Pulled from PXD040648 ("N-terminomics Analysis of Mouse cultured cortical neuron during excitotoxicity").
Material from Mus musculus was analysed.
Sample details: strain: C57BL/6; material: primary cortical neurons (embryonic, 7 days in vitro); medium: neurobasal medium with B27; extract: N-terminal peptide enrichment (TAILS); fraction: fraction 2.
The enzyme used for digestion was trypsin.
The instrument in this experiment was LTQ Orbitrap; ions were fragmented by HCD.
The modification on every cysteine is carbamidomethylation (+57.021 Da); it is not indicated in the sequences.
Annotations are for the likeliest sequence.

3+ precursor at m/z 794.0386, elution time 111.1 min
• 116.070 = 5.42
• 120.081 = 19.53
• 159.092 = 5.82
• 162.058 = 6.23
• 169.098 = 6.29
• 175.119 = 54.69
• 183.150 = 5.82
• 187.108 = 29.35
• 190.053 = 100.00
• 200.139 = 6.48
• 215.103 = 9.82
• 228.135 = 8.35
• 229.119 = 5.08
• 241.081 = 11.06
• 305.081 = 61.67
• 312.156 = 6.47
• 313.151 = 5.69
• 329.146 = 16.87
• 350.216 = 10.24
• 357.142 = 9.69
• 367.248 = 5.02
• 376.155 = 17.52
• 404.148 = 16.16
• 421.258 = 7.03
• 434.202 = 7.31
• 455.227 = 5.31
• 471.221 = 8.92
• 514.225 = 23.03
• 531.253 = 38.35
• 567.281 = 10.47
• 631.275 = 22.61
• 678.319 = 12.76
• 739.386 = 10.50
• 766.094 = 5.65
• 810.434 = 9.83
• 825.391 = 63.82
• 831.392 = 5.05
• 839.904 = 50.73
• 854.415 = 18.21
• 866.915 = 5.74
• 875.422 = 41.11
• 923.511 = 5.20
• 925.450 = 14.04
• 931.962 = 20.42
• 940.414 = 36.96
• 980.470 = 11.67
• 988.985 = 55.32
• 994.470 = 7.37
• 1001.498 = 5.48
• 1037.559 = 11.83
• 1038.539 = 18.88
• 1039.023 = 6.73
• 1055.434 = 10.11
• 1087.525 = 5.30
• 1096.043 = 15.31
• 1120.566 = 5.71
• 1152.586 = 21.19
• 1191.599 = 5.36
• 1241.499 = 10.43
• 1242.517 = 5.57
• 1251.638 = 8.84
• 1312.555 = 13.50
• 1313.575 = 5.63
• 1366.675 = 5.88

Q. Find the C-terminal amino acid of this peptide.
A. R = arginine.

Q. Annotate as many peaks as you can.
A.
175.119,y_1 +R
434.202,y_4 +GSD
531.253,y_5 +P
678.319,y_6 +F
825.391,y_7 +F
940.414,y_8 +D
1055.434,y_9 +D
1312.555,y_11 +AW
839.904,y_14++ +PLR
875.422,y_15++ +A
931.962,y_16++ +L
988.985,y_17++ +N
1096.043,y_19++ +DV
190.053,b_1 +(+42.01)-M(+15.99)
305.081,b_2 +D
404.148,b_3 +V
631.275,b_5 +NL
514.225,y_5-NH3
831.392,y_14-NH3++
866.915,y_15-NH3++
980.470,y_17-NH3++
1087.525,y_19-NH3++
241.081,b_2-CH4SO
567.281,b_5-CH4SO
162.058,a_1
376.155,a_3
169.098,int AP
187.108,int DV-CO
200.139,int NL-CO
215.103,int DV
228.135,int NL
329.146,int DVN
357.142,int PGSD
367.248,int PLR
739.386,int PLRAWD
120.081,F immonium
159.092,W immonium

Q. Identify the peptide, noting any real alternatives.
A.
* (+42.01)-M(+15.99)DVNLAPLRAWDDFFPGSDR | 99%

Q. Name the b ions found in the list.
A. b1, b2, b3 and b5.

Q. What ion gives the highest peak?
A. m/z 190.053, ion b_1, the first residue (M), charge 1+.

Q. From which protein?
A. PRA1 family protein 3 (Arl6ip5, Q8R5J9), residues 1 to 20.